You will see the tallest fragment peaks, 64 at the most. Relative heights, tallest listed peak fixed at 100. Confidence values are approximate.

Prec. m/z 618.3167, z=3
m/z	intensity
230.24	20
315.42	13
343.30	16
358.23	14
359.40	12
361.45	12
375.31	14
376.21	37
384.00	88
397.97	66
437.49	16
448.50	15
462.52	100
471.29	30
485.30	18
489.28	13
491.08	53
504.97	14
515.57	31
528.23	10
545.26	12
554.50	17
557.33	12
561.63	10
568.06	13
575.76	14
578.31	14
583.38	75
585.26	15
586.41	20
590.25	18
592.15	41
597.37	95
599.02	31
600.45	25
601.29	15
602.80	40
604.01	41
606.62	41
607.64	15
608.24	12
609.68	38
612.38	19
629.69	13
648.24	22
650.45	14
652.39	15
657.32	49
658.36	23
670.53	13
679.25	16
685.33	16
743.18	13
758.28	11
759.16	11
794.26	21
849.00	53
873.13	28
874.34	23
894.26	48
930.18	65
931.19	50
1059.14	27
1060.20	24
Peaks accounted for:
* 648.24 = y4
* 873.13 = y6 +PQ
* 437.49 = y6(2+)
* 930.18 = y7 +G
* 1059.14 = y8 +E
* 599.02 = y9(2+) +H
* 471.29 = b2 +(+229.16)-QL
* 657.32 = b3 +W
* 794.26 = b4 +H
* 397.97 = b4(2+)
* 462.52 = b5(2+) +E
* 491.08 = b6(2+) +G
* 759.16 = y5-17
* 612.38 = prec-18(3+)
* 658.36 = b3 M+1
Interpretation: (+229.16)-QLWHEGPQYFYR - near certain
Mods: a TMT 6/10/11-plex tag on the N-terminus
Mass error: +1.3 ppm
Matched intensity: 31%
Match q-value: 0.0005
Precursor neutral mass: 1851.928 Da

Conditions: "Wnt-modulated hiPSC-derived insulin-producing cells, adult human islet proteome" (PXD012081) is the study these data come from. Species sampled: Homo sapiens. Digestion of the proteins employed trypsin. MS/MS on Orbitrap Fusion, fragmentation by CID. Fragments were measured at unit resolution, so match them within 0.5 m/z.